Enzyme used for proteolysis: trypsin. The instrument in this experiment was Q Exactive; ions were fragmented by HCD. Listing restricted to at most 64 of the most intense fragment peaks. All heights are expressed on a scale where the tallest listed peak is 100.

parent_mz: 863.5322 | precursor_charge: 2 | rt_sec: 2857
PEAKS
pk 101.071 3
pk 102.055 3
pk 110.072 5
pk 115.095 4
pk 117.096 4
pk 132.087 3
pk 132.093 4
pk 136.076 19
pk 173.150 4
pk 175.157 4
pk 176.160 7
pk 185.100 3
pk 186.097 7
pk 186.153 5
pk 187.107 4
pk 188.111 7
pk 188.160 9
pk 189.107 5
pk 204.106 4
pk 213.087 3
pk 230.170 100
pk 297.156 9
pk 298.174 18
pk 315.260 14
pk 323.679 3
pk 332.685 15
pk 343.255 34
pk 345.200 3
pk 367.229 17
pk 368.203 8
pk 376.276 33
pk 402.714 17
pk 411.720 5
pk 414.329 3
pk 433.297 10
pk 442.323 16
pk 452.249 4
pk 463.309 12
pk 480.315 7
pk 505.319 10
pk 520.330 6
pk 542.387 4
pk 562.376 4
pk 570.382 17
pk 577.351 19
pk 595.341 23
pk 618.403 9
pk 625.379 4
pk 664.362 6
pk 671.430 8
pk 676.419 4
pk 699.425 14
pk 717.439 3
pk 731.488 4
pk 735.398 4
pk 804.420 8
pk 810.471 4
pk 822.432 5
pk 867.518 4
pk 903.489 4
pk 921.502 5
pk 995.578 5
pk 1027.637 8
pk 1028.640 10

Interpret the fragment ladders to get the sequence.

Neutral precursor mass: 1725.050 Da, from m/z 863.5322 at charge 2+.

Start at 19.018 (water plus a proton) and follow the y series from the C-terminus:
y1 376.276: +357.258 = K(+229.16)
y2 505.319: +129.043 = E
y3 618.403: +113.084 = L/I
y4 731.488: +113.085 = L/I
y ion 1027.637: +296.149 = residues left unassigned
What is left from the last y ion to MH+: 698.42 = residues left unassigned

In the b series, reading runs from the N-terminus and begins at a proton (1.007):
b1 343.255: +342.248 = L/I with the terminal +229.16
b2 442.323: +99.068 = V
b3 570.382: +128.059 = Q
b4 699.425: +129.043 = E
b6 867.518: +168.093 = perhaps A + P (order unknown)
b7 995.578: +128.060 = Q

Partial sequence: (tmt)-LVQE<gap 168.093>QLLEK(tmt). Each L may be isoleucine.

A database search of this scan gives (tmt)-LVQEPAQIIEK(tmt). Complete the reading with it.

168.093 = PA (calculated 168.090)
Peptide mass: 1725.044 Da (calculated).

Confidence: 99%
Explained peaks: 101.071 (immonium Q), 102.055 (immonium E), 230.170 (whole tag), 297.156 (internal PAQ), 315.260 (a1), 343.255 (b1), 376.276 (y1), 414.329 (a2), 442.323 (b2), 505.319 (y2), 542.387 (a3), 570.382 (b3), 618.403 (y3), 671.430 (a4), 699.425 (b4), 731.488 (y4), 867.518 (b6), 995.578 (b7), 1027.637 (y7), 1028.640 (y7 13C)